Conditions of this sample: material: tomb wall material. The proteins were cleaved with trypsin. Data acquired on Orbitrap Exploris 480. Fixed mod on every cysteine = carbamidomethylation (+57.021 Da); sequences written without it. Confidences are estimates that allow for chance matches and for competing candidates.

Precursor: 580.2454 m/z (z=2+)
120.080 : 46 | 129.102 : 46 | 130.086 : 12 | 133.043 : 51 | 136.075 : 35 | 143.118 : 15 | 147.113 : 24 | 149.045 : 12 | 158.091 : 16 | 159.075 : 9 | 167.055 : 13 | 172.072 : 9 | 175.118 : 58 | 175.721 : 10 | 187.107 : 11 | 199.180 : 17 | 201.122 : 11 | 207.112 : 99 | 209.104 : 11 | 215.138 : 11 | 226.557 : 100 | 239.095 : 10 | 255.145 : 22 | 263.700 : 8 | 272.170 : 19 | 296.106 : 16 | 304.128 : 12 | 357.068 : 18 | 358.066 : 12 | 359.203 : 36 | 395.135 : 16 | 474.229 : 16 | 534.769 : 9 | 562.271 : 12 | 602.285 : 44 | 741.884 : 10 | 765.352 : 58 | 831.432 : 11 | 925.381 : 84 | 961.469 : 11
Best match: SFCYQDSPR
Confidence in the match: 0.99
Modified residues: only the fixed ones; Elemental formula: C49H70N14O17S; Theoretical neutral mass: 1158.4764 Da
Marked peaks:
| m/z | ion |
|---|---|
| 120.080 | F immonium |
| 133.043 | C(cam) immonium |
| 136.075 | Y immonium |
| 158.091 | y1-NH3 |
| 175.118 | y1 |
| 207.112 | a2 |
| 255.145 | y2-NH3 |
| 272.170 | y2 |
| 359.203 | y3 |
| 395.135 | b3 |
| 474.229 | y4 |
| 602.285 | y5 |
| 765.352 | y6 |
| 925.381 | y7 |